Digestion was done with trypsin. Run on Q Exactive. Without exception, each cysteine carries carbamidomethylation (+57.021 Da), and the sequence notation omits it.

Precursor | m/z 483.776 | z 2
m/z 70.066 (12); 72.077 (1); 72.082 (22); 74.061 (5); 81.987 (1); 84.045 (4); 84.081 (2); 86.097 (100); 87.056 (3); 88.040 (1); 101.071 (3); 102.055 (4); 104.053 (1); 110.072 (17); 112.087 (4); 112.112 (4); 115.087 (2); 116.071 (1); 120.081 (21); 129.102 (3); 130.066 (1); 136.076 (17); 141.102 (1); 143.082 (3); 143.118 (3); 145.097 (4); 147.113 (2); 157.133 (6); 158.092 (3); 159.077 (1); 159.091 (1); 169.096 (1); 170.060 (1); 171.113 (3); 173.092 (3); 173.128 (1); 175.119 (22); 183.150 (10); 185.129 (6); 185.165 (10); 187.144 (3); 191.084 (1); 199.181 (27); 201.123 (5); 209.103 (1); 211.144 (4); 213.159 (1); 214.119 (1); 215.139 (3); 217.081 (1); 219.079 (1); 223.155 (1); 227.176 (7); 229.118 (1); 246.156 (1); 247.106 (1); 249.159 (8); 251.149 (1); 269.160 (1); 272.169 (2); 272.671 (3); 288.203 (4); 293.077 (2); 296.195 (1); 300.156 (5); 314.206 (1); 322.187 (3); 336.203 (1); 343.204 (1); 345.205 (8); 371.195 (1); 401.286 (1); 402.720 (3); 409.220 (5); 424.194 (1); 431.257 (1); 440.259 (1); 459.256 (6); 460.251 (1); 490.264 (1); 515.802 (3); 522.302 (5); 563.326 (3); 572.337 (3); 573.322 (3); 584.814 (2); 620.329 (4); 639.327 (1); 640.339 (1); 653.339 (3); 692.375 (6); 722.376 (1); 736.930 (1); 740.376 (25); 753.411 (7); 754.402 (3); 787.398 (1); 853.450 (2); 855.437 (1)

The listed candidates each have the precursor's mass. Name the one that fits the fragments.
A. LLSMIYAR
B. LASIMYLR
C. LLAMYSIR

A, sequence LLSMIYAR.

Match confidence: very high, 99%
Fragment assignments: 86.097 is Imm-L/I, 104.053 is Imm-M, 112.087 is Imm-R-NH3, 136.076 is Imm-Y, 158.092 is y1-NH3, 173.128 is internal LS-CO, 175.119 is y1, 191.084 is internal SM-CO, 199.181 is a2, 201.123 is internal LS, 219.079 is internal SM, 227.176 is b2, 246.156 is y2, 296.195 is b3-H2O, 314.206 is b3, 409.220 is y3, 522.302 is y4, 653.339 is y5, 740.376 is y6